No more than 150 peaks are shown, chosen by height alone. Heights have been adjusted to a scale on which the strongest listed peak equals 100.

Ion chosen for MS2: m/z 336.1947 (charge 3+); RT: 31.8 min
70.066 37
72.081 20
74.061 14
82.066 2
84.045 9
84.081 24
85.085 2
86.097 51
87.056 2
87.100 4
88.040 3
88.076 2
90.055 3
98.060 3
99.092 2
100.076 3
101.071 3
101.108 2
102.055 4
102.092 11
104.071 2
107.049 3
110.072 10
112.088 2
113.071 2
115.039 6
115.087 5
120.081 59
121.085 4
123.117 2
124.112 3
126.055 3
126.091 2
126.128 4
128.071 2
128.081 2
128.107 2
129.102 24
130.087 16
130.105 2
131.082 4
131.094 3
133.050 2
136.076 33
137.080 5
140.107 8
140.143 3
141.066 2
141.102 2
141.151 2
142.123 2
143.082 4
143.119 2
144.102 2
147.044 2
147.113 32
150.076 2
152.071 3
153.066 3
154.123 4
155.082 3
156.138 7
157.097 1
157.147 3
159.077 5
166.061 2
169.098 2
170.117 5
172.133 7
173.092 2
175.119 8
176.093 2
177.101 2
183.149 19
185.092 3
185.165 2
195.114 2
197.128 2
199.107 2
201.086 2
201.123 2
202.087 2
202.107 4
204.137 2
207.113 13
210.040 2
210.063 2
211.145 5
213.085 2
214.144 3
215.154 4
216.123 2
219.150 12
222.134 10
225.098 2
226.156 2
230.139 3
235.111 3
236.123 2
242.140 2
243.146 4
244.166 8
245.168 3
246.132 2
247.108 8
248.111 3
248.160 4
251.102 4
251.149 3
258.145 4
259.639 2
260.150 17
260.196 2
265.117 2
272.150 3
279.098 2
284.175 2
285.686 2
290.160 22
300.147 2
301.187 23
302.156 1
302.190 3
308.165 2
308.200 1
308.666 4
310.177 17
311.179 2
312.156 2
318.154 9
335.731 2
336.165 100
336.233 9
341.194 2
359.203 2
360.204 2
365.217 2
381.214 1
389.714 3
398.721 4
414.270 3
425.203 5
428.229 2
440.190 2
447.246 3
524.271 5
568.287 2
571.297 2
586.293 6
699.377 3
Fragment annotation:
  70.066 imm. P
  74.061 y1(2+)
  84.081 imm. K-NH3
  85.085 imm. K-NH3 iso1
  86.097 imm. L/I
  87.100 imm. L/I iso1
  101.108 imm. K
  110.072 imm. H
  129.102 y1-H2O
  130.087 y1-NH3
  130.105 y1-H2O iso1
  147.113 y1
  183.149 a2
  211.145 b2
  284.175 y2
  308.200 b3
  341.194 y3
  365.217 int PPIG
  389.714 y8-H2O(2+)
  398.721 y8(2+)
  428.229 y4
  447.246 y9(2+)
  568.287 y6-H2O
  586.293 y6
  699.377 y7
Ranking:
1. IPPIGTSGHK (prob. 99%)
Mods: none | Calculated mass: 1005.5607 Da | Share of listed intensity explained: 29% | Protein match: NECAP PHear domain-containing protein (ncap-1, Q9N489) | Residues the ladder does not order: G5-T6

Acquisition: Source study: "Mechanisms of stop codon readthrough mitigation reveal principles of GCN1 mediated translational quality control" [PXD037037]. The study's record names Caenorhabditis elegans and Homo sapiens. Enzyme used for proteolysis: trypsin. Run on Q Exactive HF, fragmented with HCD.